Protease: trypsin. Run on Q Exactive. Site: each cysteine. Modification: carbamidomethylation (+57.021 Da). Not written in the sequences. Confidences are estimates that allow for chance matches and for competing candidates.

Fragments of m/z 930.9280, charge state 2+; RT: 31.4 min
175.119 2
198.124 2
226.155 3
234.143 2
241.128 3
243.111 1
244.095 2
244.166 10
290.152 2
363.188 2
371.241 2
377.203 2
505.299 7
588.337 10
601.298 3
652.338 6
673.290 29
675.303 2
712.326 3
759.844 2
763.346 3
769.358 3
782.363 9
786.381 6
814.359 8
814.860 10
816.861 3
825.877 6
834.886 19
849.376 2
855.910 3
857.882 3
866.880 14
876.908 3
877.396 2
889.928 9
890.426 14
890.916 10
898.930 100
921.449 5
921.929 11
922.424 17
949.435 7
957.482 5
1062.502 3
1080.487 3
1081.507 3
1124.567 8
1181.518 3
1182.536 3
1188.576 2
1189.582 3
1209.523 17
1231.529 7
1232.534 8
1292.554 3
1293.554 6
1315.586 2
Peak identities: y2 +SK at 234.143, y3 +E(me) at 377.203, y4 +K at 505.299, y5 +M(ox) at 652.338, y9 at 1188.576, b6 at 673.290, b7 +L at 786.381, b8 +Y at 949.435, b9 +M at 1080.487, b10 +E at 1209.523, b13^2 +M(ox)KE(me) at 814.359, b14^2 +S at 857.882, y5-64 at 588.337, y9-64 at 1124.567, b2-17 at 241.128, b7-17 at 769.358, b11-64 at 1292.554, b14-17^2 at 849.376, a8 at 921.449, p-64^2 at 898.930, p-18^2 at 921.929, p-17^2 at 922.424, b13^2+i at 814.860, y9+i at 1189.582
Suggested sequence: TREGNDLYMEM(ox)KE(me)SK - 45%; alternatively TREGNDLYMEM(ox)K(me)ESK - 45%
The site of the modification is ambiguous.